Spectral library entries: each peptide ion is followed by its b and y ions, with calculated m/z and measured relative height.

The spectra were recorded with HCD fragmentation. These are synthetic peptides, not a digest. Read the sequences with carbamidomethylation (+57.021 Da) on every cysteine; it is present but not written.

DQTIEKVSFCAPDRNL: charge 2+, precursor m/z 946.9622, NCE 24
[244.093, 16] <b2>, [345.140, 22] <b3>, [402.246, 12] <y3>, [458.225, 13] <b4>, [587.267, 13] <b5>, [614.326, 22] <y5>, [653.832, 16] <y11++>, [685.363, 25] <y6>, [774.896, 9] <y13++>, [814.430, 53] <b7>
[824.393, 12] <b14++>, [825.419, 33] <y14++>, [845.393, 24] <y7>, [881.415, 68] <b15++>, [889.449, 100] <y15++>, [992.462, 31] <y8>, [1079.494, 59] <y9>, [1178.562, 32] <y10>, [1306.657, 14] <y11>, [1435.700, 14] <y12>

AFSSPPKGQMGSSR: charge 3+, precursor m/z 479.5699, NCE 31
[175.119, 2] <y1>, [219.113, 13] <b2>, [262.151, 1] <y2>, [269.126, 1] <y5++>, [306.145, 2] <b3>, [349.183, 3] <y3>, [406.204, 5] <y4>, [425.714, 4] <y8++>, [474.240, 20] <y9++>, [522.766, 100] <y10++>
[537.245, 4] <y5>, [566.282, 11] <y11++>, [587.282, 1] <b6>, [609.798, 20] <y12++>, [665.304, 1] <y6>, [683.333, 2] <y13++>, [722.325, 11] <y7>, [850.420, 4] <y8>, [900.457, 1] <b9>, [947.473, 15] <y9>
[1044.526, 2] <y10>

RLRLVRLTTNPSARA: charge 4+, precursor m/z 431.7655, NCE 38
[213.650, 17] <b3++>, [246.156, 15] <y2>, [251.143, 28] <y5++>, [265.521, 14] <b6+++>, [270.192, 11] <b2>, [317.193, 39] <y3>, [404.225, 71] <y4>, [408.595, 41] <b10+++>, [501.278, 100] <y5>, [555.367, 21] <b9++>
[612.388, 47] <b10++>, [615.321, 20] <y6>

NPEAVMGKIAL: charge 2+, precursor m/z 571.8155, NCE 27
[132.102, 100] <y1>, [203.139, 52] <y2>, [212.103, 44] <b2>, [316.223, 5] <y3>, [341.146, 39] <b3>, [412.183, 49] <b4>, [414.208, 14] <b8++>, [444.318, 9] <y4>, [470.750, 19] <b9++>, [501.340, 49] <y5>
[511.251, 36] <b5>, [514.794, 94] <y10++>, [632.380, 76] <y6>, [642.292, 14] <b6>, [699.313, 7] <b7>, [731.448, 54] <y7>, [802.486, 49] <y8>, [827.408, 19] <b8>, [931.528, 16] <y9>, [940.492, 33] <b9>

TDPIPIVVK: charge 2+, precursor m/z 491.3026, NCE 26
[147.113, 3] <y1>, [217.082, 34] <b2>, [246.181, 2] <y2>, [278.197, 3] <y5++>, [314.135, 4] <b3>, [334.739, 1] <y6++>, [345.250, 2] <y3>, [383.265, 100] <y7++>, [427.219, 2] <b4>, [440.779, 3] <y8++>
[458.334, 1] <y4>, [555.386, 98] <y5>, [668.471, 6] <y6>, [765.523, 72] <y7>, [880.550, 2] <y8>

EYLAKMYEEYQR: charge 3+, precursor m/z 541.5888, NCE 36
[175.119, 35] <y1>, [293.113, 13] <b2>, [303.178, 22] <y2>, [466.241, 56] <y3>, [573.766, 20] <y8++>, [595.283, 67] <y4>, [609.285, 12] <y9++>, [724.326, 50] <y5>, [887.389, 86] <y6>, [1018.430, 100] <y7>
[1146.525, 7] <y8>

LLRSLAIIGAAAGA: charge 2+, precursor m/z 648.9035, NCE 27
[147.076, 14] <y2>, [218.114, 21] <y3>, [227.175, 2] <b2>, [289.151, 11] <y4>, [360.188, 2] <y5>, [383.277, 2] <b3>, [417.209, 9] <y6>, [440.803, 10] <b8++>, [469.313, 64] <b9++>, [504.832, 100] <b10++>
[530.293, 11] <y7>, [540.350, 57] <b11++>, [575.869, 9] <b12++>, [583.393, 3] <b5>, [604.380, 4] <b13++>, [643.377, 2] <y8>, [654.430, 10] <b6>, [767.514, 29] <b7>, [880.598, 33] <b8>, [937.619, 16] <b9>
[1008.656, 28] <b10>, [1079.693, 25] <b11>, [1150.731, 4] <b12>

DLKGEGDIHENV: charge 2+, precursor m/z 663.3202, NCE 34
[118.086, 12] <y1>, [229.118, 26] <b2>, [232.129, 25] <y2>, [357.213, 10] <b3>, [358.167, 2] <b7++>, [361.172, 12] <y3>, [414.235, 27] <b4>, [483.238, 49] <b9++>, [498.231, 100] <y4>, [543.277, 18] <b5>
[547.759, 51] <b10++>, [549.265, 73] <y10++>, [600.299, 41] <b6>, [604.781, 31] <b11++>, [611.315, 42] <y5>, [715.326, 34] <b7>, [726.342, 4] <y6>, [783.363, 25] <y7>, [828.410, 30] <b8>, [912.406, 10] <y8>
[969.427, 81] <y9>, [1094.511, 5] <b10>, [1097.522, 19] <y10>

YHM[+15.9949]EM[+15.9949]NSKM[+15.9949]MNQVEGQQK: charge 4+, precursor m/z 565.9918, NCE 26
[147.113, 2] <y1>, [275.171, 4] <y2>, [295.151, 1] <y5++>, [301.130, 5] <b2>, [344.685, 3] <y6++>, [362.625, 3] <b5++>, [400.821, 1] <b9+++>, [408.714, 1] <y7++>, [419.647, 1] <b6++>, [444.501, 1] <b10+++>
[460.251, 25] <y4>, [463.163, 3] <b7++>, [482.515, 26] <b11+++>, [525.202, 33] <b12+++>, [527.210, 1] <b8++>, [558.224, 4] <b13+++>, [577.208, 2] <b4>, [589.294, 100] <y5>, [600.728, 3] <b9++>, [601.239, 3] <b14+++>
[666.248, 9] <b10++>, [688.362, 35] <y6>, [723.269, 20] <b11++>, [769.359, 1] <y13++>, [787.299, 30] <b12++>, [816.421, 3] <y7>, [836.833, 3] <b13++>

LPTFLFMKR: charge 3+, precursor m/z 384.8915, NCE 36
[175.119, 73] <y1>, [211.144, 2] <b2>, [217.631, 1] <y3++>, [291.165, 7] <y4++>, [303.214, 23] <y2>, [312.192, 2] <b3>, [347.707, 8] <y5++>, [421.241, 5] <y6++>, [434.254, 49] <y3>, [459.260, 6] <b4>
[471.765, 5] <y7++>, [581.323, 100] <y4>, [694.407, 94] <y5>, [841.475, 52] <y6>, [942.523, 48] <y7>

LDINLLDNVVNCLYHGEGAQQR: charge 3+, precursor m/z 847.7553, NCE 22
[175.119, 1] <y1>, [229.118, 14] <b2>, [342.202, 15] <b3>, [431.236, 1] <y3>, [441.712, 4] <y8++>, [456.245, 43] <b4>, [523.244, 4] <y9++>, [559.295, 3] <y5>, [569.329, 54] <b5>, [579.786, 4] <y10++>
[659.802, 7] <y11++>, [682.413, 22] <b6>, [688.337, 1] <y6>, [716.823, 24] <y12++>, [745.359, 4] <y7>, [766.357, 47] <y13++>, [797.440, 9] <b7>, [815.891, 12] <y14++>, [872.913, 28] <y15++>, [882.418, 2] <y8>
[898.954, 1] <b15++>, [911.483, 2] <b8>, [930.426, 83] <y16++>, [986.968, 100] <y17++>, [991.986, 2] <b17++>, [1010.552, 5] <b9>, [1043.510, 24] <y18++>, [1045.481, 1] <y9>, [1100.532, 27] <y19++>, [1109.620, 2] <b10>
[1157.074, 5] <y20++>, [1158.565, 1] <y10>, [1214.587, 3] <y21++>

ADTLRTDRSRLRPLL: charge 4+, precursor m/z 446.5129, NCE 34
[132.102, 38] <y1>, [187.071, 39] <b2>, [245.186, 3] <y2>, [288.119, 7] <b3>, [337.558, 63] <y8+++>, [342.239, 12] <y3>, [375.900, 7] <y9+++>, [384.266, 3] <y6++>, [391.543, 15] <b10+++>, [409.582, 12] <y10+++>
[427.782, 13] <y7++>, [461.616, 11] <y11+++>, [465.244, 5] <b8++>, [498.340, 11] <y4>, [499.311, 13] <y12+++>, [505.833, 61] <y8++>, [513.622, 34] <b13+++>, [532.993, 71] <y13+++>, [551.317, 80] <b14+++>, [571.336, 100] <y14+++>
[613.870, 4] <y10++>, [773.379, 21] <b7>

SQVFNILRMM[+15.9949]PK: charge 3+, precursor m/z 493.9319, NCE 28
[147.113, 1] <y1>, [216.098, 30] <b2>, [244.166, 9] <y2>, [315.166, 3] <b3>, [396.217, 2] <y6++>, [452.759, 1] <y7++>, [509.780, 7] <y8++>, [583.315, 40] <y9++>, [632.849, 100] <y10++>, [678.343, 1] <y5>
[689.362, 6] <b6>, [696.878, 3] <y11++>, [791.427, 2] <y6>, [904.511, 1] <y7>, [958.547, 1] <b8>, [1018.554, 2] <y8>

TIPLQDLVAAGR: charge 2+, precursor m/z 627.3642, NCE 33
[175.119, 7] <y1>, [215.139, 15] <b2>, [232.140, 3] <y2>, [303.178, 7] <y3>, [374.215, 20] <y4>, [415.230, 3] <y8++>, [471.772, 2] <y9++>, [473.283, 20] <y5>, [520.298, 100] <y10++>, [586.367, 18] <y6>
[701.394, 31] <y7>, [829.453, 64] <y8>, [942.537, 18] <y9>, [1039.589, 63] <y10>